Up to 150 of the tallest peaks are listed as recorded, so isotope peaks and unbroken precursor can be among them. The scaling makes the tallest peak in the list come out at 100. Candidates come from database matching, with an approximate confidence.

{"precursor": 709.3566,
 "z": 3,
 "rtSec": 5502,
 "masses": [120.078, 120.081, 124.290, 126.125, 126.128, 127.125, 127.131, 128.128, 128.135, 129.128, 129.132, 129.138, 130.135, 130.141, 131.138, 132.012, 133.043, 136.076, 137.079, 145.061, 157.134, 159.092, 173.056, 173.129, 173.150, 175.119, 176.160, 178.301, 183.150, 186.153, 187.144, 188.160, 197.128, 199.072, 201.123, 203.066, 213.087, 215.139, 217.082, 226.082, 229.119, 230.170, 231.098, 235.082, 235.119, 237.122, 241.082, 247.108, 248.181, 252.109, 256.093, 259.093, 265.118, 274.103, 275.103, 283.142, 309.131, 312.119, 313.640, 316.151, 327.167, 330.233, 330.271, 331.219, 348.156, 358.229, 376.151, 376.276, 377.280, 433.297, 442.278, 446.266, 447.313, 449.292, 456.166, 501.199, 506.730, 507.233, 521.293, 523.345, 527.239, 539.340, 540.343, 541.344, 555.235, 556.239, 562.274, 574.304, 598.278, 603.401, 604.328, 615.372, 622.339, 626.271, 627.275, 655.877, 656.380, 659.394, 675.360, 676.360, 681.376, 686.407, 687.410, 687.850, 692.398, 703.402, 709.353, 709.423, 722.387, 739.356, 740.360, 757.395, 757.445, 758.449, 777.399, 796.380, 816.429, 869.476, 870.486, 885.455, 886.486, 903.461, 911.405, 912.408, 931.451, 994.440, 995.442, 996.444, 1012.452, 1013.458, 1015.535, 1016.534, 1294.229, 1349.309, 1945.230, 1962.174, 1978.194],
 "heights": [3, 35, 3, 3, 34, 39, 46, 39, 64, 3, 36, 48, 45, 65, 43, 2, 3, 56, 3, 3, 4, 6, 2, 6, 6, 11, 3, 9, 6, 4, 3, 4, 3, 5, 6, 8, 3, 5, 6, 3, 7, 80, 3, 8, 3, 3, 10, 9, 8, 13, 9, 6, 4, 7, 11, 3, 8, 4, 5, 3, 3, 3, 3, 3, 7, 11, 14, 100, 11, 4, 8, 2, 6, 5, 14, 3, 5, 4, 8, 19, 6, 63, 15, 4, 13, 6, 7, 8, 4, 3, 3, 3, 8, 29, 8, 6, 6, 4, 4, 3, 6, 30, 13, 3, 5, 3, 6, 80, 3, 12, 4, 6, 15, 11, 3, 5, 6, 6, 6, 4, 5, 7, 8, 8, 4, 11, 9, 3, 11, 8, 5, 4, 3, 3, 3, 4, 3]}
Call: NHGM[+15.9949]VALGDTVEEAFYK[+229.1629]
Probability correct: 0.99
Modifications: oxidation on M4 and a TMT 6/10/11-plex tag on K17 | Precursor error: +6.0 ppm | Species: Mus musculus | Neutral mass: 2125.048 Da
Fragment annotation:
  376.28 y1+
  230.17 cleaved tag
  130.14 reporter
  128.14 reporter
  539.34 y2+
  136.08 imm(Y)
  129.14 reporter
  127.13 reporter
  130.14 reporter
  131.14 reporter
  128.13 reporter
  127.13 reporter
  129.13 reporter
  120.08 imm(F)
  126.13 reporter
  686.41 y3+
  626.27 b6+
  540.34 y2+ isotope
  757.45 y4+
  456.17 b4+
  687.41 y3+ isotope
  252.11 b2+
  555.24 b5+
  739.36 b7+
  377.28 y1+ isotope
  1012.45 b10+
  758.45 y4+ isotope
  994.44 b10-H2O+
  241.08 int(EE-H2O)
  995.44 b10-H2O+ isotope
  256.09 int(GDT-H2O)
  627.28 b6+ isotope
  309.13 b3+
  911.41 b9+
  1013.46 b10+ isotope
  912.41 b9+ isotope
  235.08 b2-NH3+
  348.16 int(EAF)
  274.10 int(GDT)
  229.12 int(VE)
  562.27 b6-CH4SO+
  259.09 int(EE)
  217.08 int(DT)
  173.13 int(TV-CO)
  556.24 b5+ isotope
  527.24 a5+
  201.12 int(TV)
  709.35 parent+++
  506.73 b10++
  1015.54 y6+
  313.64 b6++
  796.38 b8+
  886.49 y5+
  199.07 int(DT-H2O)
  598.28 a6+
  740.36 b7+ isotope
  1016.53 y6+ isotope
  541.34 y2+ 2nd isotope
  675.36 b7-CH4SO+
  507.23 b10++ isotope
  137.08 imm(Y) isotope
  676.36 b7-CH4SO+ isotope
  996.44 b10-H2O+ 2nd isotope
  126.13 reporter
  231.10 int(EE-CO)
  145.06 int(GD-CO)
  316.15 int(DTV)
  129.13 reporter
  173.06 int(GD)

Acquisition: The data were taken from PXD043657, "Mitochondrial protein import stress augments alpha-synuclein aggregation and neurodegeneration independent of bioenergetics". This one is from Mus musculus. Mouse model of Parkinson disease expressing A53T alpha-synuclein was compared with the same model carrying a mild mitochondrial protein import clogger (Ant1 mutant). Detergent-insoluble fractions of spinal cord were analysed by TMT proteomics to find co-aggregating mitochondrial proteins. The sample: material: spinal cord, Triton X-100 insoluble fraction; extract: 0.5% Triton X-100 insoluble fraction. Enzyme: trypsin. The spectra were recorded on Orbitrap Fusion Lumos.